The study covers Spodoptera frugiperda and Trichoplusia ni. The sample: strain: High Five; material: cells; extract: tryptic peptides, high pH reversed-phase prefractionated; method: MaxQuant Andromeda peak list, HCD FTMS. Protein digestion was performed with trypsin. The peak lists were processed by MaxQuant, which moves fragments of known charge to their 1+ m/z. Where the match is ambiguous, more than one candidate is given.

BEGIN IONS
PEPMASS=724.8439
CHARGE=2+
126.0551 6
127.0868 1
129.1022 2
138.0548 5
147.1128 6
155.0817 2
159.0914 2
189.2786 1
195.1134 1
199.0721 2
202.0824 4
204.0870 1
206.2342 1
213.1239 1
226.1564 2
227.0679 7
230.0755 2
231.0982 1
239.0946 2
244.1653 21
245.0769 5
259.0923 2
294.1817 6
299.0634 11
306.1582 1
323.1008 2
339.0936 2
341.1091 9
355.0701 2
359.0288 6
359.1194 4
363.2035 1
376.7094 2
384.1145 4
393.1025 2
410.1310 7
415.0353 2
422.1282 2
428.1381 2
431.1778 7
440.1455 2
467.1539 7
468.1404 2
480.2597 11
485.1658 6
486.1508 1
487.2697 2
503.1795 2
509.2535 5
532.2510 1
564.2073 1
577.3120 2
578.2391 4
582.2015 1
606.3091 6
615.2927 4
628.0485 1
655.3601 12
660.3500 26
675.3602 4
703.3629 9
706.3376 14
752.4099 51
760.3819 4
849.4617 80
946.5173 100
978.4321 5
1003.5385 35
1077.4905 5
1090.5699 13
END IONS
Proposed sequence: EDNSGPPPPAGWPK - firm
Modifications: none
Formula: C65H93N17O21
Theoretical neutral mass: 1447.6732 Da
Backbone bonds with an ion: 10 of 13
Protein match: Probable multidrug resistance-associated protein lethal(2)03659 (LOC113493522, A0A7E5VGA4)
Taxon: Trichoplusia ni
Observed mass: 1447.673 Da
Ions assigned:
| m/z | ion |
|---|---|
| 147.1128 | y1 |
| 244.1653 | y2 |
| 487.2697 | y4 |
| 655.3601 | y6 |
| 752.4099 | y7 |
| 376.7094 | y7++ |
| 849.4617 | y8 |
| 946.5173 | y9 |
| 1003.5385 | y10 |
| 1090.5699 | y11 |
| 245.0769 | b2 |
| 359.1194 | b3 |
| 503.1795 | b5 |
| 129.1022 | y1-H2O |
| 226.1564 | y2-H2O |
| 227.0679 | b2-H2O |
| 341.1091 | b3-H2O |
| 428.1381 | b4-H2O |
| 485.1658 | b5-H2O |
| 486.1508 | b5-NH3 |
| 127.0868 | int(GP-CO) |
| 155.0817 | int(GP) |
| 195.1134 | int(PP) |
| 202.0824 | int(NS) |
| 230.0755 | int(DN) |
| 363.2035 | int(PPPA) |
| 509.2535 | int(PPAGW) |
| 606.3091 | int(PPPAGW) |
| 159.0914 | immonium W |